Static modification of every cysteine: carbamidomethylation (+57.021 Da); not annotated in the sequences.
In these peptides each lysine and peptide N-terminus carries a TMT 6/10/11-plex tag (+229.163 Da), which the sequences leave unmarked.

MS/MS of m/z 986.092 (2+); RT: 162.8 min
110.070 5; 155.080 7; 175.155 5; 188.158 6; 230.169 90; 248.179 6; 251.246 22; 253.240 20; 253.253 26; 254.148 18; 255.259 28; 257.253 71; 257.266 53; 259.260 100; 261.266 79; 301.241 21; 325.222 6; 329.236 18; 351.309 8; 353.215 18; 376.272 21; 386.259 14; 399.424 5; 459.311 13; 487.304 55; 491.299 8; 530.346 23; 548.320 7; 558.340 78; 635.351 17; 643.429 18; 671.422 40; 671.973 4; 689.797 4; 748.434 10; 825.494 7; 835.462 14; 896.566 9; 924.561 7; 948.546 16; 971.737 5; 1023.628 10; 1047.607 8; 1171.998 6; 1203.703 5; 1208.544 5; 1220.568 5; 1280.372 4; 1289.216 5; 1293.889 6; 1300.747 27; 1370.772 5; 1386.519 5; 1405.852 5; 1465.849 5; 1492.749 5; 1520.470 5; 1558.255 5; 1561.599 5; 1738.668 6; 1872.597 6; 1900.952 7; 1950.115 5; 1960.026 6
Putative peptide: VGTALPGVVLSLSGDK
Match probability: 99%
Molecular formula: C83[13C]8H157N19[15N]2O26
Fragment annotation: whole tag at 230.169, PGV internal at 254.148, a1 at 301.241, b1 at 329.236, PGVV internal at 353.215, y1 at 376.272, b2 at 386.259, a3 at 459.311, b3 at 487.304, y2 at 491.299, a4 at 530.346, y3 at 548.320, b4 at 558.340, y4 at 635.351, a5 at 643.429, b5 at 671.422, y5 at 748.434, b7 at 825.494, y6 at 835.462, a8 at 896.566, b8 at 924.561, y7 at 948.546, b9 at 1023.628, y8 at 1047.607, y10 at 1203.703, y11 at 1300.747, b13-H2O at 1405.852

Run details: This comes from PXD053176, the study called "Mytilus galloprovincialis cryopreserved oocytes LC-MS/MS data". Sample source (organism): Mytilus galloprovincialis. The digestion used trypsin. Instrument: LTQ Orbitrap Elite.